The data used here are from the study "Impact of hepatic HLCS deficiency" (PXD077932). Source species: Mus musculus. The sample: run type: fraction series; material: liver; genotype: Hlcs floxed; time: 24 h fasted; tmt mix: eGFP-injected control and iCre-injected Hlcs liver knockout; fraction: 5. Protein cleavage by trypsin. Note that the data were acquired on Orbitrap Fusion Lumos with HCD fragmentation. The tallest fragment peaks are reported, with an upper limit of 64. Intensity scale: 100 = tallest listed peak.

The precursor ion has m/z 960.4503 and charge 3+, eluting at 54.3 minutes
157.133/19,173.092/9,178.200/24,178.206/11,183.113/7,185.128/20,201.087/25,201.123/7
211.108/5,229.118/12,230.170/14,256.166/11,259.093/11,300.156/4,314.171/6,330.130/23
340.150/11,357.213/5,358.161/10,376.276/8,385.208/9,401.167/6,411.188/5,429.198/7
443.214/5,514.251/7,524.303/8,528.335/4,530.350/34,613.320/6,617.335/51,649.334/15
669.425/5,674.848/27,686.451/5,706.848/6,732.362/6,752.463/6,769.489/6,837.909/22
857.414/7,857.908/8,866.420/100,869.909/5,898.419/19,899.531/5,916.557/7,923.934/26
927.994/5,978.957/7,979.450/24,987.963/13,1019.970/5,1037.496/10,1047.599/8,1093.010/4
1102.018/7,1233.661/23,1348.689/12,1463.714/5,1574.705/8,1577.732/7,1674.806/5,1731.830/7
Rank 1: ALAEEVEVQDGPNDDGEM[+15.9949]FMRPGK[+229.1629]
Assignment confidence: possible
Lower-ranked matches: ALAEEVEVQDGPNDDGEMFM[+15.9949]RPGK[+229.1629] (possible)
The doubt is over which residue is modified.
Protein: Cytochrome c1, heme protein, mitochondrial (Cyc1, Q9D0M3) | Taxon: Mus musculus | Observed mass: 2878.329 Da
Assignments, assuming the first: 157.13 is a2, 185.13 is b2, 230.17 is intact tag, 256.17 is b3, 314.17 is int. LAE, 330.13 is int. AEE, 340.15 is int. EEV-18, 357.21 is a4, 358.16 is int. EEV, 376.28 is y1, 385.21 is b4, 429.20 is int. AEEV, 443.21 is int. LAEE, 514.25 is b5, 530.35 is y3, 613.32 is b6, 617.34 is y9-64^2+, 649.33 is y9^2+, 669.43 is y4-17, 674.85 is y10-64^2+, 686.45 is y4, 706.85 is y10^2+, 837.91 is y13-64^2+, 866.42 is y14-64^2+, 869.91 is y13^2+, 898.42 is y14^2+, 987.96 is y16-64^2+, 1019.97 is y16^2+, 1047.60 is y7-64, 1233.66 is y9-64, 1348.69 is y10-64, 1463.71 is y11-64, 1674.81 is y13-64, 1731.83 is y14-64